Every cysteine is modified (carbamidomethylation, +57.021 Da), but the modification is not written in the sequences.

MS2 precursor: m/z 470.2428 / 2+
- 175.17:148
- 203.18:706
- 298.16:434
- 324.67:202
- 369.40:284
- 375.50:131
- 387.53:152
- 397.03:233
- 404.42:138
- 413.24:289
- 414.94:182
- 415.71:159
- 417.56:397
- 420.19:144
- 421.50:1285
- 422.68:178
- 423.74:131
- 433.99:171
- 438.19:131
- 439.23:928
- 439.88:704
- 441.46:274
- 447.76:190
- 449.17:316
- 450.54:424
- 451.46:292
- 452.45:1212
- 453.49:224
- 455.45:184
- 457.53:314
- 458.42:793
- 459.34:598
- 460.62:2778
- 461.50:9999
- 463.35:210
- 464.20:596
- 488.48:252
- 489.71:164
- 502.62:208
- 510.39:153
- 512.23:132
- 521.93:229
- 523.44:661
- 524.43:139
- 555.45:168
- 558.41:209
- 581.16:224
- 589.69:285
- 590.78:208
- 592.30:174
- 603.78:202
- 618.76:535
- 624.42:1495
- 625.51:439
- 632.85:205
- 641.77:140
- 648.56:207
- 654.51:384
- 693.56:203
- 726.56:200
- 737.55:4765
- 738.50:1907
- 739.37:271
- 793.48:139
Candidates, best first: {"TTLTGDGFK": 0.98}
Modified residues: none; Error: +0.1 ppm; Share of listed intensity explained: 51%; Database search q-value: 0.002; Observed mass: 938.471 Da; Order not fixed by the main ion series: G5-K9
Matched peaks:
- 175.17:148 (none)
- 203.18:706 (b_2)
- 298.16:434 (none)
- 324.67:202 (none)
- 369.40:284 (none)
- 375.50:131 (none)
- 387.53:152 (none)
- 397.03:233 (none)
- 404.42:138 (none)
- 413.24:289 (none)
- 414.94:182 (none)
- 415.71:159 (none)
- 417.56:397 (b_4)
- 420.19:144 (none)
- 421.50:1285 (none)
- 422.68:178 (none)
- 423.74:131 (none)
- 433.99:171 (none)
- 438.19:131 (none)
- 439.23:928 (none)
- 439.88:704 (none)
- 441.46:274 (none)
- 447.76:190 (none)
- 449.17:316 (none)
- 450.54:424 (none)
- 451.46:292 (none)
- 452.45:1212 (none)
- 453.49:224 (none)
- 455.45:184 (none)
- 457.53:314 (none)
- 458.42:793 (none)
- 459.34:598 (none)
- 460.62:2778 (none)
- 461.50:9999 (precursor-H2O 2+)
- 463.35:210 (none)
- 464.20:596 (none)
- 488.48:252 (none)
- 489.71:164 (none)
- 502.62:208 (none)
- 510.39:153 (none)
- 512.23:132 (none)
- 521.93:229 (none)
- 523.44:661 (y_5)
- 524.43:139 (y_5 isotope)
- 555.45:168 (none)
- 558.41:209 (none)
- 581.16:224 (none)
- 589.69:285 (none)
- 590.78:208 (none)
- 592.30:174 (none)
- 603.78:202 (none)
- 618.76:535 (none)
- 624.42:1495 (y_6)
- 625.51:439 (y_6 isotope)
- 632.85:205 (none)
- 641.77:140 (none)
- 648.56:207 (none)
- 654.51:384 (none)
- 693.56:203 (none)
- 726.56:200 (none)
- 737.55:4765 (y_7)
- 738.50:1907 (y_7 isotope)
- 739.37:271 (none)
- 793.48:139 (none)

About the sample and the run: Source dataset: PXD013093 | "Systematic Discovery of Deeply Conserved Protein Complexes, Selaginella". Species sampled: Selaginella moellendorffii. Conditions of this sample: run type: fraction series; material: green tissue; extract: native protein extract, size exclusion chromatography; fraction: SEC fraction 30. The sample was digested using trypsin. The peptides were measured on Orbitrap Fusion Lumos. Fragment tolerance: 0.5 m/z.